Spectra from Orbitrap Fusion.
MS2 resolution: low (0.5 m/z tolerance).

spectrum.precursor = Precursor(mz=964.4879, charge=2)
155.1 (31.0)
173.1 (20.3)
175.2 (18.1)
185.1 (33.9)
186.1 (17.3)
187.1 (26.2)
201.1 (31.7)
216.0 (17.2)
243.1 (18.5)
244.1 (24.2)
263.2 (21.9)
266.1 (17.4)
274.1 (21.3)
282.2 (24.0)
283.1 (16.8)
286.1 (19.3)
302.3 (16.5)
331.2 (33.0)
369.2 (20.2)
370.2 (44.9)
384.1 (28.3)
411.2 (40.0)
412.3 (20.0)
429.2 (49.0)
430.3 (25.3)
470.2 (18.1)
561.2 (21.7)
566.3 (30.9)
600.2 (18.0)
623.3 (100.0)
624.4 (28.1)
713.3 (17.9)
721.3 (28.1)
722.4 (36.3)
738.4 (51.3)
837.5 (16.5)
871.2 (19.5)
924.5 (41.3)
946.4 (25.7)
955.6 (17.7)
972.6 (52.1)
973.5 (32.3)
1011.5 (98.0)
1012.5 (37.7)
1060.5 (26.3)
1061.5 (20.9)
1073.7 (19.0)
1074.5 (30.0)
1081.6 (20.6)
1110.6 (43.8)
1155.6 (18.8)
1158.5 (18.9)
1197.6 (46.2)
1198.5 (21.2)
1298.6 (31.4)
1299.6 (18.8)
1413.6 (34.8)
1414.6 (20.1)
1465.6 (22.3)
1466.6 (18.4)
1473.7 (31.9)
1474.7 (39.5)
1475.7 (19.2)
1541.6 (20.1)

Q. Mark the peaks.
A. 155.1 (y1 +K(+8)) | 283.1 (y2 +Q) | 370.2 (y3 +S) | 566.3 (y5 +PV) | 623.3 (y6 +G) | 738.4 (y7 +D) | 837.5 (y8 +V) | 924.5 (y9 +S) | 1011.5 (y10 +S) | 1110.6 (y11 +V) | 1197.6 (y12 +S) | 1298.6 (y13 +T) | 1413.6 (y14 +D) | 1541.6 (y16 +GA) | 201.1 (b2 +LS) | 266.1 (y2-NH3) | 721.3 (y7-NH3) | 282.2 (b3-H2O) | 369.2 (b4-H2O) | 713.3 (b8-H2O) | 173.1 (a2) | 955.6 (precursor-H2O++) | 624.4 (y6 M+1) | 1012.5 (y10 M+1) | 1198.5 (y12 M+1) | 1299.6 (y13 M+1) | 1414.6 (y14 M+1)

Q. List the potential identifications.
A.
- LSVSGADTSVSSVDGPVSQK(+8) (secure)

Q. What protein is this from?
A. Sentrin-specific protease 5 (SENP5, Q96HI0), residues 413 to 432.

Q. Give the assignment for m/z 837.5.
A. The peak at m/z 837.5 comes from y8, that is, the last 8 residues (VDGPVSQK), charge 1+.

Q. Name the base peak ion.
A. m/z 623.3 corresponds to y6, i.e. the last 6 residues (GPVSQK), charge 1+.

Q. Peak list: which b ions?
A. b2.